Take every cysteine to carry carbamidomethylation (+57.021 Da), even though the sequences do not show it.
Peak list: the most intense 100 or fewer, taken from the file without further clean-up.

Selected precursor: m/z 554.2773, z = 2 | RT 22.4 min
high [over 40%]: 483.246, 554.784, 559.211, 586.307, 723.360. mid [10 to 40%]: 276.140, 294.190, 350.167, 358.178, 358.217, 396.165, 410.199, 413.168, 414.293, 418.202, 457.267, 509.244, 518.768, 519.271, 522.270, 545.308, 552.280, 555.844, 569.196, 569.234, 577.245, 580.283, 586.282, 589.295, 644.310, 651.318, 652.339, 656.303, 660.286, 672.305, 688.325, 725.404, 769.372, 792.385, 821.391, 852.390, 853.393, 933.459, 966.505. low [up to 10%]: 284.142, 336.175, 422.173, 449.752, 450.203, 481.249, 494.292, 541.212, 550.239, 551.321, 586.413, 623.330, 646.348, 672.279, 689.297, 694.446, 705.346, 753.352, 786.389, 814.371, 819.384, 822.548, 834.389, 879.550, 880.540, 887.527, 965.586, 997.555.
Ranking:
1) AALEHEYFK 0.99
Modifications: none | Molecular formula: C52H74N12O15 | Mass error: +0.3 ppm | Share of listed intensity explained: 28% | Cleavages seen: 7 of 8 | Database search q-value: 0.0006 | Observed mass: 1106.540 Da | Stretches of unproven order: F8-K9
Peak annotations: 483.246 is y7++; 509.244 is LEHE internal; 518.768 is y8++; 519.271 is y8++ isotope; 522.270 is b5+; 577.245 is HEYF internal; 586.282 is y4+; 651.318 is b6+; 705.346 is y5-H2O+; 723.360 is y5+; 786.389 is a7+; 814.371 is b7+; 834.389 is y6-H2O+; 852.390 is y6+

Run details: Sample origin: Arabidopsis thaliana. Seedling proteins extracted in sucrose/Tris buffer, anti-GFP magnetic bead immunoprecipitation, DTT reduction, iodoacetamide alkylation, trypsin digestion; Easy-nLC 1200 coupled to timsTOF Pro LC-MS/MS. Sample details: material: seedlings; time: 10 days; extract: anti-GFP immunoprecipitation. Peptides were generated by digestion with trypsin. Which instrument and fragmentation? timsTOF Pro and CID.